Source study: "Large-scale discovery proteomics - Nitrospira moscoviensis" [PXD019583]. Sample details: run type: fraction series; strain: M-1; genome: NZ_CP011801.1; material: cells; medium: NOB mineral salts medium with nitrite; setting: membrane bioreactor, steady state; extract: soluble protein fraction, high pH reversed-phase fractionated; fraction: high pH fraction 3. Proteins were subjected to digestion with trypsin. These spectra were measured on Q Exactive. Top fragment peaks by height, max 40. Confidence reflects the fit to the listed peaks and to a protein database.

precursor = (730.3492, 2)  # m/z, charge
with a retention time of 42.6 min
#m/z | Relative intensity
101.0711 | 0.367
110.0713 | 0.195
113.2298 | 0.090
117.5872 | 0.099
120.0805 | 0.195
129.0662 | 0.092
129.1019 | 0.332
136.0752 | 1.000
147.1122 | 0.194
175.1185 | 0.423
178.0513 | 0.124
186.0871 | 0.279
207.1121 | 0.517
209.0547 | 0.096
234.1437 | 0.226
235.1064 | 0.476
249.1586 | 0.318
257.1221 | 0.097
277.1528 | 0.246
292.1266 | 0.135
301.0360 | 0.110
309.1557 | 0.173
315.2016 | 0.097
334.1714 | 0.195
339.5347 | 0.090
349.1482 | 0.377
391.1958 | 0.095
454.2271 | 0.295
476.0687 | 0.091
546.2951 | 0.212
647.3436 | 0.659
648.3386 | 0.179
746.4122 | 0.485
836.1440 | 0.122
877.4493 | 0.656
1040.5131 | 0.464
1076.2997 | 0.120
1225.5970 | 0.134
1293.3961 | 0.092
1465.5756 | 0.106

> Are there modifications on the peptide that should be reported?
No modifications to list.

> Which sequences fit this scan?
1) YAGQYMVTATQAR (confidence 0.99)

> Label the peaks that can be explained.
Imm-Y 136.0752
y6 647.3436
y8 877.4493
a2 207.1121
y7 746.4122
b2 235.1064
y9 1040.5131
y1 175.1185
GQY internal 349.1482
Imm-Q 101.0711
GQ internal 186.0871
y5 546.2951
b3 292.1266
y11 1225.5970
AGQ internal 257.1221
AG internal 129.0662

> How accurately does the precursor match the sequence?
Calculated m/z 730.3536 implies an error of -6.0 ppm.